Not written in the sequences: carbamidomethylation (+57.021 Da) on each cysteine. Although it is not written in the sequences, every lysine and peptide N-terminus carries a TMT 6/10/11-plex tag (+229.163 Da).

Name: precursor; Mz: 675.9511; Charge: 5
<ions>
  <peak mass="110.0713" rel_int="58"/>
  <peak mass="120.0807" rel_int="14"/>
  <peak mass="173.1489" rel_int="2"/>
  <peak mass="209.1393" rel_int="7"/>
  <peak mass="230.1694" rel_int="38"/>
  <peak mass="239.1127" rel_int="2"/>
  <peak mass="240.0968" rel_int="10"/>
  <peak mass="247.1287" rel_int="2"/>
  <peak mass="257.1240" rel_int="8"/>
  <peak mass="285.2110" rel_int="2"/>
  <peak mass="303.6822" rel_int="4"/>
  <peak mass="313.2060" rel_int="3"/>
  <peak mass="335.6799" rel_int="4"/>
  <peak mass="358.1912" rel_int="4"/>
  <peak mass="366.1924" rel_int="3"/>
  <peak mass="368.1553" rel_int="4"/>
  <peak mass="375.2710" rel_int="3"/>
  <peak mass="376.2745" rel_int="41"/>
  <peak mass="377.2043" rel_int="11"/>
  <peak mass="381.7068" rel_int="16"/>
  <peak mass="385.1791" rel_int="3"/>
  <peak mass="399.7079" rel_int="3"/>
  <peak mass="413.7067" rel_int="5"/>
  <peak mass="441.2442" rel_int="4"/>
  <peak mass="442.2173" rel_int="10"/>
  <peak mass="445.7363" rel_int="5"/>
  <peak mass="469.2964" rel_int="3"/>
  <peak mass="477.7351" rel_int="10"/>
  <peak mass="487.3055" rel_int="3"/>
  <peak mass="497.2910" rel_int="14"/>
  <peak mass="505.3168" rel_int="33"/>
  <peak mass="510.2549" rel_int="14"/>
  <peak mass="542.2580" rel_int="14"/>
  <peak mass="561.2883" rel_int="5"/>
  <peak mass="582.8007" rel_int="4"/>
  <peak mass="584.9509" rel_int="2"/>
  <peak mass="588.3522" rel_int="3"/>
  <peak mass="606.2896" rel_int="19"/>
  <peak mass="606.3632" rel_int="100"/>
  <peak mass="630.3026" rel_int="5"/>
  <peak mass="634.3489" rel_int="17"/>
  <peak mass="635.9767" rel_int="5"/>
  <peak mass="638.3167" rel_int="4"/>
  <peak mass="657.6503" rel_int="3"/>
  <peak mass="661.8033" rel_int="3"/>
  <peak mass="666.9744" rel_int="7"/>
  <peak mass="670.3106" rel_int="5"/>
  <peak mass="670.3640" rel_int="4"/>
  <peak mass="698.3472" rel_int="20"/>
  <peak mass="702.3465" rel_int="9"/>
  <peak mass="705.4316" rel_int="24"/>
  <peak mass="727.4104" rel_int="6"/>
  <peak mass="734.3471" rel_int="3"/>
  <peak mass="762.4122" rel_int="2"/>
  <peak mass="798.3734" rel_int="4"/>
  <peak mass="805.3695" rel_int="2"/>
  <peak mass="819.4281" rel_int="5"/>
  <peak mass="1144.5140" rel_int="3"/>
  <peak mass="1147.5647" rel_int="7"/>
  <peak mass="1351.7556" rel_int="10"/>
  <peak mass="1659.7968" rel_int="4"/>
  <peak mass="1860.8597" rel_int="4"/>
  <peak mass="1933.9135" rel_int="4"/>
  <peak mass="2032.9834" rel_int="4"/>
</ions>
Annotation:
376.2745 y1
505.3168 y2
606.3632 y3
303.6822 y3++
705.4316 y4
377.2043 b1
561.2883 b3
698.3472 b4
413.7067 b5++
442.2173 b6++
477.7351 b7++
542.2580 b8++
606.2896 b9++
670.3106 b10++
734.3471 b11++
798.3734 b12++
1860.8597 b14
487.3055 y2-H2O
588.3522 y3-H2O
497.2910 b3-CH4SO
634.3489 b4-CH4SO
762.4122 b5-CH4SO
819.4281 b6-CH4SO
1147.5647 b9-CH4SO
661.8033 b10-NH3++
1659.7968 b13-CH4SO
1933.9135 b15-CH4SO
2032.9834 b16-CH4SO
257.1240 internal-QQ
385.1791 internal-QQQ
110.0713 imm(H)
120.0807 imm(F)
230.1694 intact tag
Top candidate: M[Oxidation]PSHQGAEQQQQQHHVFISQVVTEK (confidence 99%)
Molecular formula: C140[13C]8H233N41[15N]2O45S; Calculated mass: 3374.7196 Da; Precursor error: -0.1 ppm; Share of listed intensity explained: 76%; Backbone bonds with an ion: 16 of 24; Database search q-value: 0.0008; Protein match: Protein transport protein Sec31A (SEC31A, O94979)

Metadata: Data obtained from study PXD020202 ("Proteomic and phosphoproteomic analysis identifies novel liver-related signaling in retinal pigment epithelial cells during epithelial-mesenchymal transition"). This one is from Homo sapiens. The sample: strain: hiPSC-derived retinal pigment epithelium (from IMR-90 fibroblast iPSCs); material: cells. Digest: trypsin. Acquisition was done on Q Exactive. Peaks come from MaxQuant's processed lists, in which most multiply charged fragments are given as 1+.